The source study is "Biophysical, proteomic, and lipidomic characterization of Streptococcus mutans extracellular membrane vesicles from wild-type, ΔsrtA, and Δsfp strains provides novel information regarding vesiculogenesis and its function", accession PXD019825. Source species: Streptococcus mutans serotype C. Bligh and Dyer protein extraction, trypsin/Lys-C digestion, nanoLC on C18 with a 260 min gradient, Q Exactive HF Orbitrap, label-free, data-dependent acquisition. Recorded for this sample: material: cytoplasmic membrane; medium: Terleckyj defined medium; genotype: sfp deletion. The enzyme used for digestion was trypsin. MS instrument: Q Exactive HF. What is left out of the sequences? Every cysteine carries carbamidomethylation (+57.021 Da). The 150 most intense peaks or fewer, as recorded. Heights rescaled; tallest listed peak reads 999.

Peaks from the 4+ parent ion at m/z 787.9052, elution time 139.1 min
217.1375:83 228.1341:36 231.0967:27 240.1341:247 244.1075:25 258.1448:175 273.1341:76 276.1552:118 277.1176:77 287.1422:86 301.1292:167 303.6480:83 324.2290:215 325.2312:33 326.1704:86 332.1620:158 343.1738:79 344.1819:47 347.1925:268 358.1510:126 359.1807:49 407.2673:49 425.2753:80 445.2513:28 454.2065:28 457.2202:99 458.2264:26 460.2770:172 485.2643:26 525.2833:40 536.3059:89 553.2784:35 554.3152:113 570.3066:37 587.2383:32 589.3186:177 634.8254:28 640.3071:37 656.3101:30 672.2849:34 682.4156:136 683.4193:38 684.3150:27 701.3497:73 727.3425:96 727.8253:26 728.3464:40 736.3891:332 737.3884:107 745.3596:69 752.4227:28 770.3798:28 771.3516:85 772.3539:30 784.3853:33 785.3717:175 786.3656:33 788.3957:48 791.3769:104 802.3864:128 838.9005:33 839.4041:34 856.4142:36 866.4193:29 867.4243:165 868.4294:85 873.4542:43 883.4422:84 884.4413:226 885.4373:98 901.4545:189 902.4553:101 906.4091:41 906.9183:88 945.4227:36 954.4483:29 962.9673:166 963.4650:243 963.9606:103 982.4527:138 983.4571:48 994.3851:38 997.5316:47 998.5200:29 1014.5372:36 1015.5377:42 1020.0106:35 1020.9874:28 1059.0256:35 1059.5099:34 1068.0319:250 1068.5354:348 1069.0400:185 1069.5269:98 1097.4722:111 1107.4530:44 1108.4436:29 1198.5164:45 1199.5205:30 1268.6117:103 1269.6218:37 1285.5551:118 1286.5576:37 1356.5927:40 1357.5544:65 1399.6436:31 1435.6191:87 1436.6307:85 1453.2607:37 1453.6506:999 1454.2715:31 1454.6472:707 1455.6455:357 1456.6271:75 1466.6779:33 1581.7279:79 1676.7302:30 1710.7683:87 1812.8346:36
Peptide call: SLMINWGVIPILTEKPASTDDMFEIAEK (0.99)
Modified residues: none; Formula: C142H226N32O44S2; Precursor error: +1.4 ppm; Matched intensity: 78%; Protein's organism: Streptococcus mutans; Precursor neutral mass: 3147.592 Da; Order taken from the database: S1-M3, N5-W6, P10-I11, E27-K28
Labelled peaks: 276.1552 y2, 347.1925 y3, 460.2770 y4, 589.3186 y5, 736.3891 y6, 867.4243 y7, 982.4527 y8, 1097.4722 y9, 1198.5164 y10, 1285.5551 y11, 1356.5927 y12, 1453.6506 y13, 727.3425 y13++, 1581.7279 y14, 791.3769 y14++, 1710.7683 y15, 906.4091 y16++, 962.9673 y17++, 1068.0319 y19++, 332.1620 b3, 445.2513 b4, 745.3596 b6, 802.3864 b7, 901.4545 b8, 1014.5372 b9, 258.1448 y2-H2O, 1435.6191 y13-H2O, 954.4483 y17-NH3++, 1059.0256 y19-H2O++, 1059.5099 y19-NH3++, 784.3853 b7-H2O, 785.3717 b7-NH3, 883.4422 b8-H2O, 884.4413 b8-NH3, 997.5316 b9-NH3, 228.1341 internal-IN, 231.0967 internal-TE, 244.1075 internal-WG, 273.1341 internal-NW-CO, 277.1176 internal-FE, 301.1292 internal-NW, 324.2290 internal-IPI, 326.1704 internal-LTE-H2O, 343.1738 internal-WGV, 344.1819 internal-LTE, 358.1510 internal-NWG, 425.2753 internal-PILT, 457.2202 internal-NWGV, 554.3152 internal-PILTE, 325.2312 internal-IPI 13C, 458.2264 internal-NWGV 13C, 737.3884 y6 13C, 868.4294 y7 13C, 885.4373 b8-NH3 13C, 902.4553 b8 13C, 906.9183 y16++ 13C, 963.4650 y17++ 13C, 963.9606 y17++ 13C2, 983.4571 y8 13C, 1015.5377 b9 13C, 1068.5354 y19++ 13C, 1069.0400 y19++ 13C2, 1199.5205 y10 13C, 1286.5576 y11 13C, 1436.6307 y13-H2O 13C, 1454.6472 y13 13C, 1455.6455 y13 13C2